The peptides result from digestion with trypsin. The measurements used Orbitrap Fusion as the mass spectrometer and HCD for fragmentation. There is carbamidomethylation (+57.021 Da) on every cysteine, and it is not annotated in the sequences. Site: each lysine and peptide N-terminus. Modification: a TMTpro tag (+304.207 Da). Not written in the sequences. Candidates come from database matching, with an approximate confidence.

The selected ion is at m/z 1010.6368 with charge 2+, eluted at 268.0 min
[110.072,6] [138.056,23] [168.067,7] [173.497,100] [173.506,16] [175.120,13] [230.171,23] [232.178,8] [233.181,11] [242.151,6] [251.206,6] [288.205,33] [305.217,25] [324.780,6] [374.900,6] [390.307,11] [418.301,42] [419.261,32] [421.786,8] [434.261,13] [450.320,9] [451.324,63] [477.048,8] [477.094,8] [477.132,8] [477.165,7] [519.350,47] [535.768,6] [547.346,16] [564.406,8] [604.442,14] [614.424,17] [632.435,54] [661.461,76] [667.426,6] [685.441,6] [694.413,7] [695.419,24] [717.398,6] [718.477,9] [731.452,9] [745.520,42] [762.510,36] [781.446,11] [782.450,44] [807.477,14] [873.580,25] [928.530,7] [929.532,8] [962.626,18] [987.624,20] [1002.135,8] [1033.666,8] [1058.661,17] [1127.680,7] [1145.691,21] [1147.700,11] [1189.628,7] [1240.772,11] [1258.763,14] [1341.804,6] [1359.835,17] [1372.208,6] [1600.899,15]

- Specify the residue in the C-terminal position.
  K, that is, lysine.

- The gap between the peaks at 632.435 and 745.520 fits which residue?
  Between the peaks lies a gap of 113.085, matching leucine or isoleucine (L/I), for which the residue mass is 113.084.

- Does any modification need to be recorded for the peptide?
  No, there is none to report.

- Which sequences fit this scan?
  1. ITILQNASITPIK (confident)

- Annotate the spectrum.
  242.151 internal LQ, 305.217 cleaved tag, 390.307 a1, 418.301 b1, 451.324 y1, 519.350 b2, 564.406 y2, 604.442 a3, 614.424 b3-H2O, 632.435 b3, 661.461 y3, 745.520 b4, 762.510 y4, 873.580 b5, 962.626 y6, 987.624 b6, 1002.135 precursor-NH3^2+, 1033.666 y7, 1058.661 b7, 1127.680 b8-H2O, 1145.691 b8, 1147.700 y8, 1240.772 b9-H2O, 1341.804 b10-H2O, 1359.835 b10

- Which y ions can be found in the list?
  y1, y2, y3, y4, y6, y7 and y8.

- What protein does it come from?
  Filamin A-interacting protein 1-like (Filip1l, Q6P6L0), residues 944 to 956.

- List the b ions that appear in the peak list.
  b1, b2, b3, b4, b5, b6, b7, b8 and b10.

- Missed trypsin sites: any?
  Missed cleavages: none.